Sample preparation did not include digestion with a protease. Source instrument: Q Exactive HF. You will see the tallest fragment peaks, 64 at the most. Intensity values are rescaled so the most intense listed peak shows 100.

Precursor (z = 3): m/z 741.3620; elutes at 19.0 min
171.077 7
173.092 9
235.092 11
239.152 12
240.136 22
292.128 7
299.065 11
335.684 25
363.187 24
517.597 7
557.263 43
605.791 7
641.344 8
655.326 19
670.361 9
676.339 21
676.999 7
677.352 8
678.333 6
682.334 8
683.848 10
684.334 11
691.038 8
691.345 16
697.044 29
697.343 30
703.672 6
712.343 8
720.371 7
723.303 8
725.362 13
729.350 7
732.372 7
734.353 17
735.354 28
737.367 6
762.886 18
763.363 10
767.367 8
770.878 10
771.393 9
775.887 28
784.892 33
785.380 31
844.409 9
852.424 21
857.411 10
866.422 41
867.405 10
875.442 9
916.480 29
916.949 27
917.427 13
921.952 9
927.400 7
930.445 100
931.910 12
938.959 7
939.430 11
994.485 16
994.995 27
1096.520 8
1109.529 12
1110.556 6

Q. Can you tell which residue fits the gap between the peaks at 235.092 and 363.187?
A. The distance between the peaks is 128.095, which fits the residue mass of lysine (K), 128.095.

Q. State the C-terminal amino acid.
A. Aspartate, written D.

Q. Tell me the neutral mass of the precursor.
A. 2221.064 Da, where the mass equals 3 times (m/z − 1.00728).

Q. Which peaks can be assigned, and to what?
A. 235.092: y2 +TD | 363.187: y3 +K | 1109.529: y10 | 712.343: y13++ +NAE | 670.361: b5 | 335.684: b5++ | 557.263: b9++ | 605.791: b10++ +P | 655.326: b11++ +V | 683.848: b12++ +G | 734.353: b13++ +T | 784.892: b14++ +T | 866.422: b15++ +Y | 930.445: b16++ +Q | 994.485: b17++ +K | 173.092: y3-H2O++ | 1096.520: b9-NH3 | 725.362: b13-H2O++ | 775.887: b14-H2O++ | 857.411: b15-H2O++ | 921.952: b16-NH3++ | 735.354: precursor-H2O+++ | 292.128: internal YQ | 994.995: b17++ isotope

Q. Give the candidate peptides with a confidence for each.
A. RLREDENAEPVGTTYQKTD (prob. 0.99)

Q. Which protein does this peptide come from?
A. Drebrin (DBN1, Q16643), residues 149 to 167.

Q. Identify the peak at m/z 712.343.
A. The signal at m/z 712.343 is annotated y13++: the last 13 residues (NAEPVGTTYQKTD), charge 2+.